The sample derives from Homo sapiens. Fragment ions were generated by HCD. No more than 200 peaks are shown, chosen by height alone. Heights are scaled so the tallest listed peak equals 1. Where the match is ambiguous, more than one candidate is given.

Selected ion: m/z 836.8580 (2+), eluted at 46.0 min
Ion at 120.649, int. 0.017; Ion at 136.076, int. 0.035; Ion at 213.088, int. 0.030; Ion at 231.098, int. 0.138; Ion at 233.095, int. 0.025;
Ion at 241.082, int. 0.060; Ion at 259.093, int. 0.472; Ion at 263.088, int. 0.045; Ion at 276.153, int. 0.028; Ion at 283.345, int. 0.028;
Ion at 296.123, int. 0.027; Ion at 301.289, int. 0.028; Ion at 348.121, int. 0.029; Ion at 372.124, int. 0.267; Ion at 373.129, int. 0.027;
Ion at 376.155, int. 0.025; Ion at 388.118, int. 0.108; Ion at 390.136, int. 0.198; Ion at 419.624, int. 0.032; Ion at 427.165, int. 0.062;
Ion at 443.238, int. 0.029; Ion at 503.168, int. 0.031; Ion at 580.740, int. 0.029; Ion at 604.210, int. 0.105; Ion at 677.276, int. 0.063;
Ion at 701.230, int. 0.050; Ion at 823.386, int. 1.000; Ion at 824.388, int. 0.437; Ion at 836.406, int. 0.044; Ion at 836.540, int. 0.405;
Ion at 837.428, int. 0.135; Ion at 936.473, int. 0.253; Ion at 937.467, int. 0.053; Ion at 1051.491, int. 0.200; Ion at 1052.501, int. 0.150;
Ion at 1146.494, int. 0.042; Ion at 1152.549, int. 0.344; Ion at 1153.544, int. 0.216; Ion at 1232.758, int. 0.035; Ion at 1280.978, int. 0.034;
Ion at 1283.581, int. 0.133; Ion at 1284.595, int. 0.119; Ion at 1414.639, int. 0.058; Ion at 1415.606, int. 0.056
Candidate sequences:
* Q[Deamidated]EMMTDLPSSFEEK (high)
Monoisotopic mass: 1671.7008 Da
Explained intensity: 77%
Source protein: Sterol carrier protein 2 (SCP2, P22307)
Protein's organism: Homo sapiens
Annotated peaks:
231.098 → a2
233.095 → int. MT
241.082 → b2-H2O
259.093 → b2
263.088 → int. MM
276.153 → y2
348.121 → int. MTD
372.124 → b3-H2O
373.129 → b3-H2O 13C
390.136 → b3
503.168 → b4-H2O
604.210 → b5-H2O
677.276 → int. PSSFEE
823.386 → y7
824.388 → y7 13C
936.473 → y8
1051.491 → y9
1052.501 → y9 13C
1152.549 → y10
1153.544 → y10 13C
1283.581 → y11
1284.595 → y11 13C
1414.639 → y12